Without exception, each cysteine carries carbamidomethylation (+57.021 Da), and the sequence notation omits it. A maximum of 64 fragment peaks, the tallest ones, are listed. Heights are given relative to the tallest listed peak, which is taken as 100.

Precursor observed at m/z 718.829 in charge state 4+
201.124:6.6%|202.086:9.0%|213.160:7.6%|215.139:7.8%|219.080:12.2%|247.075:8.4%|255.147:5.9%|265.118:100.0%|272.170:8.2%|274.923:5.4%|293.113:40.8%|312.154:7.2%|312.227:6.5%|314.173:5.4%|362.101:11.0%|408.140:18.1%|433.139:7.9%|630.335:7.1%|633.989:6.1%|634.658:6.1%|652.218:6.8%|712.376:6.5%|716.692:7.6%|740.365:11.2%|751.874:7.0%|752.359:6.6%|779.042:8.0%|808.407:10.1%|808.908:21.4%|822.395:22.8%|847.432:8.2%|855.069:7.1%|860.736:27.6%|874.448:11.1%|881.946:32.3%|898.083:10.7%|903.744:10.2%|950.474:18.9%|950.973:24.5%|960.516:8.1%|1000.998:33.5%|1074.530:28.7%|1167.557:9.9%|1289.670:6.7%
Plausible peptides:
1. YEDMDAFTHFLEDRLDCEISLPR - 0.99
PTMs: only the fixed ones | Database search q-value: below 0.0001 | Taxon: Paracoccus denitrificans | Residues whose order the peaks leave open: E12-D16, C17-L21, P22-R23
Ion assignments: 201.124 (internal IS); 219.080 (internal DM-CO); 247.075 (internal DM); 255.147 (y2-NH3); 265.118 (a2); 272.170 (y2); 293.113 (b2); 362.101 (internal DMD); 408.140 (b3); 433.139 (internal DMDA); 633.989 (y15³⁺); 716.692 (y17³⁺); 740.365 (y18³⁺); 751.874 (y12²⁺); 808.407 (y13²⁺); 822.395 (y20³⁺); 860.736 (y21³⁺); 874.448 (y7); 881.946 (y14²⁺); 903.744 (y22³⁺); 950.474 (y15²⁺); 950.973 (y15²⁺+i); 1000.998 (y16²⁺); 1074.530 (y17²⁺); 1167.557 (y19²⁺)

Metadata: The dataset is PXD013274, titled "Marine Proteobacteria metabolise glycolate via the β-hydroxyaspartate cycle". The sample originates from Paracoccus denitrificans PD1222. Sample conditions: strain: PD1222; material: cells; time: mid-exponential phase; extract: SDS lysate, tryptic peptides (SP3). The enzyme used for digestion was trypsin. Note that the instrument was Q Exactive.